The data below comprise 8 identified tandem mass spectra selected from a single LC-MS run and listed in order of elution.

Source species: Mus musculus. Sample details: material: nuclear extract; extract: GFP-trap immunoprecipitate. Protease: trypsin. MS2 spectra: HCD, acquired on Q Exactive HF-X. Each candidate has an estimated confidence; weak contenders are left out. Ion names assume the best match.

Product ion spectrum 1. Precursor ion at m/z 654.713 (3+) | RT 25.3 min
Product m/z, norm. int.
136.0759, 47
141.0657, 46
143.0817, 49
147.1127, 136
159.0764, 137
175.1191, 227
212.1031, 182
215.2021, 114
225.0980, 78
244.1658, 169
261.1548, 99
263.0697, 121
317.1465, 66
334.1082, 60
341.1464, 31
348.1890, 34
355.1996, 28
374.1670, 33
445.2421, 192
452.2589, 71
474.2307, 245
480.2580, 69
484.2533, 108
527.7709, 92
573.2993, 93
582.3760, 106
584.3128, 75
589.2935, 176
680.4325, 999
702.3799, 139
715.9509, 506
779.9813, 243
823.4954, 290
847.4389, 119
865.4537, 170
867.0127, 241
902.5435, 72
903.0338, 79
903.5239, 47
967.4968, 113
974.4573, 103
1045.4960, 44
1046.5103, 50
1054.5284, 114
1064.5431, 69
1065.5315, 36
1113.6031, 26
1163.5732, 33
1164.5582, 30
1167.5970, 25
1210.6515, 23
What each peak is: 175.12 [y1 +R], 582.38 [y10++], 680.43 [y12++ +PV], 715.95 [y13++ +A], 779.98 [y14++ +Q], 823.50 [y15++ +S], 867.01 [y16++ +S], 159.08 [b2 +AS], 317.15 [b4 +AS], 141.07 [b2-H2O], 212.10 [b3-H2O], 374.17 [ASSQ internal]
Possible identities:
1. ASASSQAPVPVKRPVKPSR, fairly confident, 90%
Modifications: none; Explained intensity: 48%
Likely co-fragmented peptide: AALSHQLGSPSNK, 2+, precursor 655.35. Ions: 143.08 [b2], 147.11 [y1], 261.15 [y2], 348.19 [y3], 445.24 [y4], 480.26 [b5], 589.29 [y6], 702.38 [y7], 865.45 [b9], 967.50 [y9], 1054.53 [y10], 1163.57 [b12]

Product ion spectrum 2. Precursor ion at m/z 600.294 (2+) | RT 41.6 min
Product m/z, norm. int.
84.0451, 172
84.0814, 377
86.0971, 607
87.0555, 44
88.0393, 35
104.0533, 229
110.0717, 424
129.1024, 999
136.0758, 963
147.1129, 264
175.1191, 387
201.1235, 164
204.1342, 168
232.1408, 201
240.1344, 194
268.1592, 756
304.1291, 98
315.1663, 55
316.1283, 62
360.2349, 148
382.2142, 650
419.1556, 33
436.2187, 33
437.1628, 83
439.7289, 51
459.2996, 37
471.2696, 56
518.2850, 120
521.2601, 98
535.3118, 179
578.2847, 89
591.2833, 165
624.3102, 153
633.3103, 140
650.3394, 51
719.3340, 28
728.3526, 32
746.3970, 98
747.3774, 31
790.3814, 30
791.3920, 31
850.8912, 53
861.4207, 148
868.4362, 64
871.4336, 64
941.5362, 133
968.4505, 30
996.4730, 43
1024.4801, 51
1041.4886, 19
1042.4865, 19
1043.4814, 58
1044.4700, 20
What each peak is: 175.12 [y1 +R], 232.14 [y2 +G], 535.31 [y4 +FR], 650.34 [y5 +D], 382.21 [y6++ +L], 439.73 [y7++ +D], 521.26 [y8++ +Y], 437.16 [b4], 968.45 [b8], 518.29 [y4-NH3], 633.31 [y5-NH3], 746.40 [y6-NH3], 861.42 [y7-NH3], 1024.48 [y8-NH3], 304.13 [b3-H2O], 419.16 [b4-H2O], 591.28 [prec-H2O++], 86.10 [Imm-L/I], 88.04 [Imm-D], 136.08 [Imm-Y]
Possible identities:
1. GTYDLDFRGR, confident, 99%
Modifications: none; Explained intensity: 45%

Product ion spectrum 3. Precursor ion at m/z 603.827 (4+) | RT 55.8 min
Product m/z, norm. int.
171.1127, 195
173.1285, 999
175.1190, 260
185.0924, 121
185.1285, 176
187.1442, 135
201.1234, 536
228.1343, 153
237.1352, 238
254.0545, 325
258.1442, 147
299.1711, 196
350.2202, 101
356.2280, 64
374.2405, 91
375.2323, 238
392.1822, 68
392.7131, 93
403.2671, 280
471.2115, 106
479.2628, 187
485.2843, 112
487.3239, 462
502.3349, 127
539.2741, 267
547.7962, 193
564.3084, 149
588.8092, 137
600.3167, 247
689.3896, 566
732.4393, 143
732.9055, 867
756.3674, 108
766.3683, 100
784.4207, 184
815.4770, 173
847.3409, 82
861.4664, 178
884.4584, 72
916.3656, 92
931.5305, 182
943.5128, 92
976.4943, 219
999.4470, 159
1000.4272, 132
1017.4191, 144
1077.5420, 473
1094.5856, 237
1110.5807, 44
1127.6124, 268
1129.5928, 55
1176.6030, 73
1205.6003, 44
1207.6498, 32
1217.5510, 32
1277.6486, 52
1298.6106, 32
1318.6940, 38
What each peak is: 175.12 [y1 +R], 375.23 [y3 +VT], 815.48 [y7], 1127.61 [y10 +PSQ], 564.31 [y10++], 171.11 [b2 +GL], 299.17 [b3 +Q], 1110.58 [y10-NH3]
Possible identities:
1. GLQVGQTSTATIQPSQQAQIVTR, fairly confident, 90%
Modifications: none; Explained intensity: 14%
Likely co-fragmented peptide: WFHFNDSTVTVTDEETVGKAK, 4+, precursor 603.54. Ions: 403.27 [y4], 471.21 [b3], 502.33 [y5], 861.47 [y8], 976.49 [y9], 1077.54 [y10], 1176.60 [y11]

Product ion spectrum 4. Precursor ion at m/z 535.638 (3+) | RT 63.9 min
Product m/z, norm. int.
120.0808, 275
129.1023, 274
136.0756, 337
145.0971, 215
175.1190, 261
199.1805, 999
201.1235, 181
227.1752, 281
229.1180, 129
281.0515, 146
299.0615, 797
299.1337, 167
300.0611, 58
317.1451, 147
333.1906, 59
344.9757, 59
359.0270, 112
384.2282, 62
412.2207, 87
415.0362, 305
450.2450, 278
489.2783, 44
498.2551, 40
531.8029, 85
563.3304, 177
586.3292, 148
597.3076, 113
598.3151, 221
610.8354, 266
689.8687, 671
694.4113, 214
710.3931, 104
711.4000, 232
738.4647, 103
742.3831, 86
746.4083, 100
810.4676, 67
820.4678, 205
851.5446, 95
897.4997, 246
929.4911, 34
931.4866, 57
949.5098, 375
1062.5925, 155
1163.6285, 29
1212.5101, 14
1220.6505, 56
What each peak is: 175.12 [y1 +R], 450.25 [y3 +FQ], 563.33 [y4 +I], 820.47 [y6 +EK], 949.51 [y7 +E], 1062.59 [y8 +I], 531.80 [y8++], 610.84 [y10++ +GT], 689.87 [y12++ +SA], 746.41 [y13++ +L], 227.18 [b2 +LL], 199.18 [a2], 201.12 [LS internal], 317.15 [SAGT internal], 120.08 [Imm-F]
Possible identities:
1. LLSAGTIEEKIFQR, confident, 99%
Modifications: none; Explained intensity: 49%

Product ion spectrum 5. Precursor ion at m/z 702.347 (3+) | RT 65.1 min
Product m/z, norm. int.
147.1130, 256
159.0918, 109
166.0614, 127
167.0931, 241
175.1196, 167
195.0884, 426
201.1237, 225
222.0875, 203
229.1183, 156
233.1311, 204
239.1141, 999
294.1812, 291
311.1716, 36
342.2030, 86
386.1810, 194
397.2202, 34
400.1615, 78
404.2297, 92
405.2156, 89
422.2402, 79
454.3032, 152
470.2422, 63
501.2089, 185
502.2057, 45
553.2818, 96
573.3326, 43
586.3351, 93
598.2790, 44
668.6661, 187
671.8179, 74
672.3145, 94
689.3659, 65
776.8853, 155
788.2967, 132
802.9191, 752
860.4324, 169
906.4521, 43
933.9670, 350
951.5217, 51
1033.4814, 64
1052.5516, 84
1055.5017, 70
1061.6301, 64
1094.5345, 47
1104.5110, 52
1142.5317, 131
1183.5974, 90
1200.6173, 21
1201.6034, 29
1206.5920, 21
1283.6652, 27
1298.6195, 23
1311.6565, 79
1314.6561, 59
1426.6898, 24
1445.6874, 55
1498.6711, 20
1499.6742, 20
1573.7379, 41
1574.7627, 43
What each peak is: 147.11 [y1 +K], 294.18 [y2 +F], 422.24 [y3 +Q], 553.28 [y4 +M], 802.92 [y14++], 860.43 [y15++ +D], 933.97 [y16++ +F], 668.67 [y17+++ +H], 239.11 [b2 +TH], 386.18 [b3 +F], 501.21 [b4 +D], 1055.50 [b9], 671.82 [b12++ +TDA], 776.89 [b14++ +PL], 404.23 [y3-H2O], 405.22 [y3-NH3], 400.16 [HFD internal], 470.24 [PLMQ internal], 672.31 [b12++ isotope]
Possible identities:
1. THFDPMGIRTDAPLMQFK, confident, 99%
Modifications: none; Explained intensity: 54%

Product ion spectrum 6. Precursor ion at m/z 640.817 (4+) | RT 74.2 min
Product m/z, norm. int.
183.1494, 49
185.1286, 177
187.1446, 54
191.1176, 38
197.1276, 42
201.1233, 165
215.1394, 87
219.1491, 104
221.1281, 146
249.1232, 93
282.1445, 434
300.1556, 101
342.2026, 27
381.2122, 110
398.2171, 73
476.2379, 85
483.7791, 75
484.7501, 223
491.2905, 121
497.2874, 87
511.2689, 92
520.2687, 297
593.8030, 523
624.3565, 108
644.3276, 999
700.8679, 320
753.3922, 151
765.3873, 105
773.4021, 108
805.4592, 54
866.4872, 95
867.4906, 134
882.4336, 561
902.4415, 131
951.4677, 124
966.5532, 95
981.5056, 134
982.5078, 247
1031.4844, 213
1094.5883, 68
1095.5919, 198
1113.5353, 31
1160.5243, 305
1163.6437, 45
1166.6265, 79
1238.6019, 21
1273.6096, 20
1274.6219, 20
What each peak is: 484.75 [y7++], 520.27 [y8++ +A], 593.80 [y9++ +F], 644.33 [y10++ +T], 700.87 [y11++ +I], 765.39 [y12++ +E], 497.29 [b4], 773.40 [b6 +FE], 902.44 [b7 +E], 1031.48 [b8 +E], 1160.52 [b9 +E], 1273.61 [b10 +I], 951.47 [y7-NH3], 476.24 [y7-NH3++], 511.27 [y8-H2O++], 219.15 [a2], 187.14 [IT-CO internal], 197.13 [IT-H2O internal], 215.14 [IT internal], 221.13 [TF-CO internal], 249.12 [TF internal], 398.22 [FLH internal], 1274.62 [b10 isotope]
Possible identities:
1. VFLHFEEEEITFAPTYRFER, fairly confident, 90%
Modifications: none; Explained intensity: 56%

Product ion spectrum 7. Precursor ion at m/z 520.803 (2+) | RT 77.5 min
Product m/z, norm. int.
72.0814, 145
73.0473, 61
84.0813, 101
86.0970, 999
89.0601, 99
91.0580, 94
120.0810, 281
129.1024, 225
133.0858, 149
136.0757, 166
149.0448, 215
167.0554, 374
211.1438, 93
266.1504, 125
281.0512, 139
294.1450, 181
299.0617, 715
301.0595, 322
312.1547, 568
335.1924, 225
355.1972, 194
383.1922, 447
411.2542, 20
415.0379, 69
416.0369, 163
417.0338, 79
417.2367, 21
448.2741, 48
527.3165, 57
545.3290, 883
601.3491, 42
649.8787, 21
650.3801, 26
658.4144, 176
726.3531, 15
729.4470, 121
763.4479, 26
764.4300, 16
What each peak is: 335.19 [y3 +STK], 448.27 [y4 +L], 545.33 [y5 +P], 658.41 [y6 +L], 729.45 [y7 +A], 312.15 [b3 +(-17.03)-QSL], 383.19 [b4 +A], 129.10 [y1-H2O], 527.32 [y5-H2O], 294.15 [b3-H2O], 355.20 [a4], 211.14 [LP internal], 84.08 [Imm-K-NH3], 86.10 [Imm-L/I]
Possible identities:
1. (-17.03)-QSLALPLSTK, confident, 99%
Modifications: cyclisation to pyroglutamate on the N-terminus; Explained intensity: 56%

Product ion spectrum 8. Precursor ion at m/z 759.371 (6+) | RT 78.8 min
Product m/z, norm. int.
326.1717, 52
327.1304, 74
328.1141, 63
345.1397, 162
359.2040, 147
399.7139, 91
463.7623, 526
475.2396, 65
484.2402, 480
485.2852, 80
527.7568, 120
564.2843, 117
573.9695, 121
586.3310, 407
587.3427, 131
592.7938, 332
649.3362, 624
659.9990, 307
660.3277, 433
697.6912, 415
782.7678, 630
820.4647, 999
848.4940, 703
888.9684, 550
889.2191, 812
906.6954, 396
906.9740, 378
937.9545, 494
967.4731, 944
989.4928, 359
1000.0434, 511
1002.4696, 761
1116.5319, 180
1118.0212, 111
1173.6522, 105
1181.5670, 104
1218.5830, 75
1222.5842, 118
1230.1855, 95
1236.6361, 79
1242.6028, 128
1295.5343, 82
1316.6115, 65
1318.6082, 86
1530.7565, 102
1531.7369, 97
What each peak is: 399.71 [y7++], 463.76 [y8++ +K], 573.97 [y15+++], 989.49 [y17++ +EE], 660.00 [y17+++], 697.69 [y18+++ +L], 1318.61 [b11], 1530.76 [b13 +LV], 937.95 [b16++ +TQD], 1002.47 [b17++ +E], 1116.53 [b19++ +LD], 327.13 [TQD-H2O internal], 345.14 [TQD internal], 660.33 [y17+++ isotope]
Possible identities:
1. TIMQLCHDRGYLVTQDELDQTLEEFKAQFGDKPSEGRPR, fairly confident, 90%
Modifications: none; Explained intensity: 30%